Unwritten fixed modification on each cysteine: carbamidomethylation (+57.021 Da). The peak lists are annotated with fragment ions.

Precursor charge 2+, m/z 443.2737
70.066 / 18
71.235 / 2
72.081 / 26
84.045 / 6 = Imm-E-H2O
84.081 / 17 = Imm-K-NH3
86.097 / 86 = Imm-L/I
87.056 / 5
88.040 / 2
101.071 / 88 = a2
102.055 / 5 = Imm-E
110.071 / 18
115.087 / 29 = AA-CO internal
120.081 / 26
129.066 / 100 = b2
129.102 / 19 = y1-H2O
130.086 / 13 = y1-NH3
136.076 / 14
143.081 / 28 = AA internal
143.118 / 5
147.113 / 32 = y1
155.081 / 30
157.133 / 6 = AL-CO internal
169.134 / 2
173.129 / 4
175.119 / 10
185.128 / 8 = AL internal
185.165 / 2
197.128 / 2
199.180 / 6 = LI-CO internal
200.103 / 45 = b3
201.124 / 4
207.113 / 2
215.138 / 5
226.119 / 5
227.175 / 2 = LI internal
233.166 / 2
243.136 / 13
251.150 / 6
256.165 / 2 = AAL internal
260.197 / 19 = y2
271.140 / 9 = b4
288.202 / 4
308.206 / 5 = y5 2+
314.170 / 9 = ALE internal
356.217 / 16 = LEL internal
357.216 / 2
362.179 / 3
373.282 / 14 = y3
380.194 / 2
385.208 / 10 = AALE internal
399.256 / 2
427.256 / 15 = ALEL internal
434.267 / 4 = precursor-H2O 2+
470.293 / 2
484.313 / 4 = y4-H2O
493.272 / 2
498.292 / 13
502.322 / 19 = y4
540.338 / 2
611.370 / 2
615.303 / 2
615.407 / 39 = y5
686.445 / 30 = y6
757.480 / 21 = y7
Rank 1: GAAALELIK
Confidence: 99%
Theoretical neutral mass: 884.5331 Da
Precursor mass error: -0.3 ppm
Cleavages seen: 7 of 8
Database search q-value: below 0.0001
Protein match: PCI domain-containing protein (100115735, A0A7M7LV30)
Precursor neutral mass: 884.533 Da

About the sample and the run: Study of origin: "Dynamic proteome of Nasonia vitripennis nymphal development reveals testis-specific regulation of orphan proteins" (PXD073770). The sample is from Nasonia vitripennis. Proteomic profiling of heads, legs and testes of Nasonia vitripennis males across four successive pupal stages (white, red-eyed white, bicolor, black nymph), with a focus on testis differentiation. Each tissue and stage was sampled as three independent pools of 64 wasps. The digest was prepared with trypsin. For these measurements the instrument was Q Exactive HF.